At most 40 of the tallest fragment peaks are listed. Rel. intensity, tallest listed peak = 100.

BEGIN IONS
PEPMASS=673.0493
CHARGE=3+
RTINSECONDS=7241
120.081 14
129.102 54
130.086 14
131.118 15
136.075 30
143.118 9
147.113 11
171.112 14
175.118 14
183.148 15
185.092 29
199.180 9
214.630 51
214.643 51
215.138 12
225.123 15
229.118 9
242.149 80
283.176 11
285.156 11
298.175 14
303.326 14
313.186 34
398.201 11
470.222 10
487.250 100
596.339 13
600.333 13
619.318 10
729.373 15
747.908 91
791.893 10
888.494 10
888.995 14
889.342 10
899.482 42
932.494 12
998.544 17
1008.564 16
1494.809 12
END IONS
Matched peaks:
y1+	147.113
y4+	487.250
y5+	600.333
y6+	729.373
y8+	899.482
y9+	998.544
y14+	1494.809
y14++	747.908
y17++	888.494
b2+	242.149
b3+	313.186
y1-H2O+	129.102
y1-NH3+	130.086
y4-NH3+	470.222
b2-NH3+	225.123
internal GI-CO	143.118
internal GI	171.112
internal PGK	283.176
internal PGKD	398.201
internal PGKDVV	596.339
y17++ isotope	888.995
Putative peptide: IQAPIPGKDVVGIEIPNEK
Confidence: 99%
Mods: none
Chemical formula: C91H153N23O28
Theoretical neutral mass: 2016.1255 Da
Intensity explained: 63%
Backbone bonds with an ion: 9 of 18
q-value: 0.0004
Neutral mass: 2016.126 Da
Residues the ladder does not order: I1-Q2, P4-I5, P6-V10, G12-I13, P16-E18

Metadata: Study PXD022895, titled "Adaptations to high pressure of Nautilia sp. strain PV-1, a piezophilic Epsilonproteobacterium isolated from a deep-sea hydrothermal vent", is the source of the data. The specimen is from Nautilia sp. PV-1. Sample conditions: strain: PV-1; material: cells; genome: NZ_CP026530. The digest was prepared with trypsin. For these measurements the instrument was Q Exactive HF.